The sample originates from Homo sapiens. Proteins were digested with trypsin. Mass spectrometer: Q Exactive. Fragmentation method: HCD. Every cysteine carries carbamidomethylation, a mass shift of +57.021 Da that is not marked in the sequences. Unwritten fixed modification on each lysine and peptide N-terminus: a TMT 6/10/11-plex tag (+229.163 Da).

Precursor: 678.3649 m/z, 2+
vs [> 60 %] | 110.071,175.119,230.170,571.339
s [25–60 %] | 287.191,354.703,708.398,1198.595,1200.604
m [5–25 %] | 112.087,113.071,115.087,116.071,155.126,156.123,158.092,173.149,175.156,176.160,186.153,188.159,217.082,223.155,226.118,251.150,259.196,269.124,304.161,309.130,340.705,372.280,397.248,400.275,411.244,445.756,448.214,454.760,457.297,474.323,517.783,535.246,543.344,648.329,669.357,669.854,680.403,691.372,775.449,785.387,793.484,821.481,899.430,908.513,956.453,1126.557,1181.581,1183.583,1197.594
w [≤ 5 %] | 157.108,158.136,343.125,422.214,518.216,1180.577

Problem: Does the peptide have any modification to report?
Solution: No, there is none to report.

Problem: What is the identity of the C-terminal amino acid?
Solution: Residue: arginine (R).

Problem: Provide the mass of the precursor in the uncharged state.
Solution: The expression (m/z − 1.00728) × 2 evaluates to 1354.715 Da.

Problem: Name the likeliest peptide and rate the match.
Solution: {"GLGNHLSGSER": "99%"}

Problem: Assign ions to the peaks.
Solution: 175.12 -> y1 | 304.16 -> y2 | 448.21 -> y4 | 535.25 -> y5 | 648.33 -> y6 | 785.39 -> y7 | 899.43 -> y8 | 956.45 -> y9 | 287.19 -> b1 | 400.28 -> b2 | 457.30 -> b3 | 571.34 -> b4 | 708.40 -> b5 | 354.70 -> b5++ | 821.48 -> b6 | 411.24 -> b6++ | 908.51 -> b7 | 454.76 -> b7++ | 157.11 -> y1-H2O | 158.09 -> y1-NH3 | 518.22 -> y5-NH3 | 691.37 -> b5-NH3 | 445.76 -> b7-H2O++ | 517.78 -> b9-H2O++ | 259.20 -> a1 | 372.28 -> a2 | 543.34 -> a4 | 680.40 -> a5 | 793.48 -> a6 | 669.36 -> p-H2O++ | 669.85 -> p-NH3++ | 217.08 -> SE internal | 223.16 -> HL-CO internal | 251.15 -> HL internal | 309.13 -> GNH internal | 422.21 -> LGNH internal | 110.07 -> Imm-H | 112.09 -> Imm-R-NH3 | 230.17 -> tag ion